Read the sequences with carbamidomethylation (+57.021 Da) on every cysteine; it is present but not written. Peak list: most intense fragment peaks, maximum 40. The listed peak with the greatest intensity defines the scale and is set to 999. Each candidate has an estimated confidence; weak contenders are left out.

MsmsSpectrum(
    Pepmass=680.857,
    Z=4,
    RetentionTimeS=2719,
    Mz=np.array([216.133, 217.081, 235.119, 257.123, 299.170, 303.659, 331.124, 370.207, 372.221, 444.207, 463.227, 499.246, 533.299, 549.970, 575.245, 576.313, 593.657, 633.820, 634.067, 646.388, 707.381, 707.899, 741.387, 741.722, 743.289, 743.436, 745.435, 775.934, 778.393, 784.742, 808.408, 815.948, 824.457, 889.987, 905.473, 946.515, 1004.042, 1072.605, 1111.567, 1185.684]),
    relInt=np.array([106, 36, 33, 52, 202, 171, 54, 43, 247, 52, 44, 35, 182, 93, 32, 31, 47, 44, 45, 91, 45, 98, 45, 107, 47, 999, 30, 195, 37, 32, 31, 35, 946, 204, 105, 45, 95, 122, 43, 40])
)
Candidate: LGQAESENLMPHDLINSKPISSAIR
P(correct): 99%
Monoisotopic mass: 2719.3963 Da; Intensity explained: 84%; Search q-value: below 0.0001; Neutral mass: 2719.399 Da; Order not shown by the fragments: L1-Q3, S6-N8, H12-L14, N16-K18, S21-R25
Peak assignments: int. SK = 216.133, int. ES = 217.081, int. PH = 235.119, int. GQA = 257.123, b3 = 299.170, int. SEN = 331.124, b4 = 370.207, y7^2 = 372.221, int. SENL = 444.207, int. PHDL = 463.227, b5 = 499.246, y5 = 533.299, y15^3 = 549.970, int. PHDLI = 576.313, y16^3 = 593.657, y6 = 646.388, y20^3 = 741.387, y20^3+i = 741.722, y7 = 743.436, y14^2 = 775.934, y15-17^2 = 815.948, y15^2 = 824.457, y16^2 = 889.987, y17^2 = 946.515, y10 = 1072.605, y20^2 = 1111.567, y11 = 1185.684

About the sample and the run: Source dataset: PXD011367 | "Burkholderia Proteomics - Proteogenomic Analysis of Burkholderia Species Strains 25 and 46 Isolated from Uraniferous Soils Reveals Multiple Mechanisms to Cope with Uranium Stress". The material is from Burkholderia sp. H5.7(2011). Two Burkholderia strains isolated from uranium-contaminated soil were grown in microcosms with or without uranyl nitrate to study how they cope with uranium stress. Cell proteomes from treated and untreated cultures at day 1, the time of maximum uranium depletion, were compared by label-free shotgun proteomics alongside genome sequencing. Experimental condition: strain: SRS-46; genome: SAMN08567954; material: cells; treatment: uranyl nitrate; dose: 1000 µM uranium; time: 1 day; medium: 4 M medium with 0.04% yeast extract. Protein digestion was performed with trypsin. Tandem mass spectra were obtained on Q Exactive.